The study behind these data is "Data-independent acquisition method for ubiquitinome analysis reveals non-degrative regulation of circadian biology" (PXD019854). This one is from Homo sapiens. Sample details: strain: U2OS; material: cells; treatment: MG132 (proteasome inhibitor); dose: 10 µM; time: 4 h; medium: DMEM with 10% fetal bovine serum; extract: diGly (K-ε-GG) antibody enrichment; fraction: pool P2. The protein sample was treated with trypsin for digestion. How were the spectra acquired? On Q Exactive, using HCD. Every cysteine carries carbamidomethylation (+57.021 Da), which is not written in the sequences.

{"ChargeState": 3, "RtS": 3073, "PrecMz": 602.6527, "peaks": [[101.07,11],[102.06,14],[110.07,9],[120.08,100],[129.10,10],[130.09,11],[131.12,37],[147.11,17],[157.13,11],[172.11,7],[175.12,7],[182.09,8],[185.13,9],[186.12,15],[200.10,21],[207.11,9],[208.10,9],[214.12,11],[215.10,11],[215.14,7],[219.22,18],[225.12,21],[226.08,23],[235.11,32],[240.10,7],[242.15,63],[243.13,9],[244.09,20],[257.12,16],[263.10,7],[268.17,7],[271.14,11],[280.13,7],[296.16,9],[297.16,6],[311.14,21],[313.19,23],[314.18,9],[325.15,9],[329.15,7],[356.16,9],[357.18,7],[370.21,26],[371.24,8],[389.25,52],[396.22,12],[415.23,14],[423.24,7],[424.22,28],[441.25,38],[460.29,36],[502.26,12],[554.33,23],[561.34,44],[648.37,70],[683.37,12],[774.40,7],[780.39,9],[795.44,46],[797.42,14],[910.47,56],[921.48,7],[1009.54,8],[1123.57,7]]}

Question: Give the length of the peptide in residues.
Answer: Peptide length = 15 residues.

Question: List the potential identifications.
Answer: IQQAIENVDFSTAK(+114.04)K, 99%

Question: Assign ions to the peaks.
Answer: {"y1": 147.11, "y2": 389.25, "y3": 460.29, "y4": 561.34, "y5": 648.37, "y6": 795.44, "y7": 910.47, "y8": 1009.54, "y9": 1123.57, "b2": 242.15, "b3": 370.21, "b4": 441.25, "b5": 554.33, "b6": 683.37, "b7": 797.42, "y1-H2O": 129.10, "y1-NH3": 130.09, "y2-H2O": 371.24, "y13-NH3^2": 774.40, "b2-NH3": 225.12, "b4-H2O": 423.24, "b4-NH3": 424.22, "b7-NH3": 780.39, "internal AI-CO": 157.13, "internal QA-CO": 172.11, "internal AI": 185.13, "internal NV-CO": 186.12, "internal QA": 200.10, "internal FS-CO": 207.11, "internal NV": 214.12, "internal VD": 215.10, "internal IE-CO": 215.14, "internal EN-H2O": 226.08, "internal FS": 235.11, "internal IE": 243.13, "internal EN": 244.09, "internal QQ": 257.12, "internal DF": 263.10, "internal QAI": 313.19, "internal AK(+114.04)": 314.18, "internal NVD": 329.15, "internal IEN": 357.18, "internal TAK(+114.04)": 415.23, "internal STAK(+114.04)": 502.26, "Imm-Q": 101.07, "Imm-E": 102.06, "Imm-F": 120.08}

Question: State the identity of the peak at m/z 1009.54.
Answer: The signal at m/z 1009.54 is annotated y8: the last 8 residues (VDFSTAKK), charge 1+.